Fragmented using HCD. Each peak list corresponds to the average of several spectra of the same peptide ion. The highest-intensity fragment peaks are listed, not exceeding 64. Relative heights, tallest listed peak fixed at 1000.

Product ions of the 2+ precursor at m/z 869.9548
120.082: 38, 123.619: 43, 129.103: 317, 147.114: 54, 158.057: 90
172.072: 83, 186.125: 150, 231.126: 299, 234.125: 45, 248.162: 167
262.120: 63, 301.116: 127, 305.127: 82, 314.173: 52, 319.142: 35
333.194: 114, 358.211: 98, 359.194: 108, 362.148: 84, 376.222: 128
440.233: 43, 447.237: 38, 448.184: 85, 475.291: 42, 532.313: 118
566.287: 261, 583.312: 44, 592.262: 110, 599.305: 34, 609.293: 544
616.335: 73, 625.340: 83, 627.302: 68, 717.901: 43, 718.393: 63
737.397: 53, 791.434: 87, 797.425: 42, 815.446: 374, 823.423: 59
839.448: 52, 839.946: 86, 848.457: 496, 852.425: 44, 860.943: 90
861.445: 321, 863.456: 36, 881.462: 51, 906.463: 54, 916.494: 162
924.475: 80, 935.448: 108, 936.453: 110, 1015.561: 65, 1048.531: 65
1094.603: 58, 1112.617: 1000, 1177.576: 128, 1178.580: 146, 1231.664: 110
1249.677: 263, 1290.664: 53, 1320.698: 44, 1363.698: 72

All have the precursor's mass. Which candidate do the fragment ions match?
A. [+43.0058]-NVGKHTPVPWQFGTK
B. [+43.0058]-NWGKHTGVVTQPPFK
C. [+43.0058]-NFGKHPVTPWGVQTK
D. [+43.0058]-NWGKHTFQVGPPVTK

It is C, [+43.0058]-NFGKHPVTPWGVQTK. b and y ions matched in the spectrum: 5 for A, 4 for B, 21 for C and 4 for D.

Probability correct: 99%
Explained peaks: {"147.114": "y1", "248.162": "y2", "376.222": "y3", "475.291": "y4", "532.313": "y5", "718.393": "y6", "815.446": "y7", "916.494": "y8", "1015.561": "y9", "1112.617": "y10", "1249.677": "y11", "625.340": "y11^2", "717.901": "y13^2", "791.434": "y14^2", "158.057": "b1", "305.127": "b2", "362.148": "b3", "627.302": "b5", "823.423": "b7", "924.475": "b8", "1363.698": "b12", "129.103": "y1-H2O", "358.211": "y3-H2O", "359.194": "y3-NH3", "1094.603": "y10-H2O", "1231.664": "y11-H2O", "616.335": "y11-H2O^2", "609.293": "b5-H2O", "906.463": "b8-H2O", "599.305": "a5", "861.445": "parent-NH3^2", "186.125": "internal GK", "333.194": "internal FGK", "440.233": "internal PWGV", "120.082": "imm F"}